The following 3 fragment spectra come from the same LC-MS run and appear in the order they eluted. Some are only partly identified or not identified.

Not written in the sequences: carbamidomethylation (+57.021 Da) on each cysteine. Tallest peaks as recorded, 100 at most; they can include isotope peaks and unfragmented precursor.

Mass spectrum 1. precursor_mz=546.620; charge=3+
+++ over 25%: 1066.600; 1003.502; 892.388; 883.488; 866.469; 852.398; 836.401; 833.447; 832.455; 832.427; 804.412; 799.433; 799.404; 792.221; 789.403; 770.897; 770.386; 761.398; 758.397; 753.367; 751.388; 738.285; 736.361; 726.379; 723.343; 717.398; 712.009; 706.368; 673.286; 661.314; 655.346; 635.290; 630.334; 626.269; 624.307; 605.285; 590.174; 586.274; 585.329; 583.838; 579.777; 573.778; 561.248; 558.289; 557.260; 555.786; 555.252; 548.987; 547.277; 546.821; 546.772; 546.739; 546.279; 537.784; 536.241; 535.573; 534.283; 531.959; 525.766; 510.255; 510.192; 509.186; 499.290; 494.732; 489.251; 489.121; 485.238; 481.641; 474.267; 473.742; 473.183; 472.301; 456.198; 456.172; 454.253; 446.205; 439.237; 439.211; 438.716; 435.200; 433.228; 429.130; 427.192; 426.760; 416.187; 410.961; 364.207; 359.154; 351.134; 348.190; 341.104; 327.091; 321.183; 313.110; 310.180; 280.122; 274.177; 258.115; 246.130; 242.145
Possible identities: no confident match

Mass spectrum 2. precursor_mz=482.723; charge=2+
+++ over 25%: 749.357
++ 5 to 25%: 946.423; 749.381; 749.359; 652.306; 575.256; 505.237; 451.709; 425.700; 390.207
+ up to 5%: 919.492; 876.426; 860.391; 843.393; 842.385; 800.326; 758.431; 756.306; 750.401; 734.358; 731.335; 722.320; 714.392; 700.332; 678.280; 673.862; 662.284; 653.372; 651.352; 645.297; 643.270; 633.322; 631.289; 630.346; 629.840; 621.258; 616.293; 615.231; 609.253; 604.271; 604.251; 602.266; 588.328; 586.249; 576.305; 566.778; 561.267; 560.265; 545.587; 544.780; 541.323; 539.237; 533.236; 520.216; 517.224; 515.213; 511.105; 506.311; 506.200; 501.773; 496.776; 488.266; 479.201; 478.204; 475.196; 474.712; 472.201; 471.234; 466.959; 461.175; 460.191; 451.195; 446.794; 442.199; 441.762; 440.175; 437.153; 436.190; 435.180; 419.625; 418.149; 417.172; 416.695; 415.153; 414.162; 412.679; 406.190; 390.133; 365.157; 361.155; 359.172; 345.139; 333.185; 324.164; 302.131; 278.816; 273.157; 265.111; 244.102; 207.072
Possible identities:
1. NTPFDGWK (0.80)
Ions assigned: 652.31: y5, 749.36: y6, 390.21: y3, 505.24: y4, 800.33: b7-H2O, 615.23: b6-NH3

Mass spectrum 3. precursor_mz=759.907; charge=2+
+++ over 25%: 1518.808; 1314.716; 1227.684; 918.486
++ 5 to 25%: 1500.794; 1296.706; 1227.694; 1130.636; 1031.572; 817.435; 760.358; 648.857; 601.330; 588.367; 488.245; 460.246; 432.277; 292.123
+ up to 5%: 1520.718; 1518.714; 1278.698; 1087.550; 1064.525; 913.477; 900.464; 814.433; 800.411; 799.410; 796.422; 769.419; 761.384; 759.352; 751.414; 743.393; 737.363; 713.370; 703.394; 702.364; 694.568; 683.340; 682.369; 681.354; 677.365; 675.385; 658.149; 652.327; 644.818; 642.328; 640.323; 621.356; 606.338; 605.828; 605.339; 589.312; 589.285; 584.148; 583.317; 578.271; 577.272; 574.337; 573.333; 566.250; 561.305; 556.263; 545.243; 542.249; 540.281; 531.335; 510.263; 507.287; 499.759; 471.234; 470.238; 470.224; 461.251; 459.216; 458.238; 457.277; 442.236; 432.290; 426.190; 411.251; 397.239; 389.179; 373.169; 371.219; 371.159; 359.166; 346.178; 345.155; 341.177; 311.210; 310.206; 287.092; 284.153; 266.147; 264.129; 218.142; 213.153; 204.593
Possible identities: no peptide assigned

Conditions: The peptides result from digestion with trypsin.